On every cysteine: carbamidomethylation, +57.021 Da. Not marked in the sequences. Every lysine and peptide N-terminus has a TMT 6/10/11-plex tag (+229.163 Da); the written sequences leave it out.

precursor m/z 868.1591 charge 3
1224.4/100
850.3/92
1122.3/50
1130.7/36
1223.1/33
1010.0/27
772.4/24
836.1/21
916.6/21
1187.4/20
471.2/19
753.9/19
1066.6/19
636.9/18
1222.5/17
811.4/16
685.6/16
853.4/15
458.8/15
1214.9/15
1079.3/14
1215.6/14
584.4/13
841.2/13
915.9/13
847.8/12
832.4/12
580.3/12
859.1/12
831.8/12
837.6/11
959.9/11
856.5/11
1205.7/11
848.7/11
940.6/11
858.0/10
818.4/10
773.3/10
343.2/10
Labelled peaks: y6 at 916.6 | y6(2+) at 458.8 | y8(2+) +NE at 580.3 | y9(2+) +I at 636.9 | y12(2+) +CTE at 832.4 | y14(2+) +PA at 915.9 | y15(2+) +S at 959.9 | y16(2+) +T at 1010.0 | y17(2+) +L at 1066.6 | y18(2+) +Q at 1130.7 | b1 +L at 343.2 | b2 +Q at 471.2 | b3 +L at 584.4 | b4 +T at 685.6 | b5 +S at 772.4 | b7 +PA at 940.6 | b15(2+) at 1079.3 | b18(2+) +ALS at 1214.9 | b18-18(2+) at 1205.7 | b5 iso1 at 773.3
Ranked matches:
1. LQLTSPACTEINEKIALSR (prob. 99%)
Modified residues: only the fixed ones | Elemental formula: C107[13C]8H198N28[15N]2O35S | Monoisotopic mass: 2601.4566 Da | Precursor error: -0.4 ppm | Intensity explained: 40% | Taxon: Saccharomyces cerevisiae | Precursor neutral mass: 2601.455 Da | Order not fixed by the main ion series: P6-A7, C8-E10, N12-E13, K14-I15, A16-S18

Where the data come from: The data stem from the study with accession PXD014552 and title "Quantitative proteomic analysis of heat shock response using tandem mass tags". The sample derives from Saccharomyces cerevisiae. Recorded for this sample: run type: fraction series; method: TMT 2-plex, multinotch SPS-MS3, Orbitrap Fusion; fraction: super-fraction 12. Fragment tolerance: 0.5 m/z.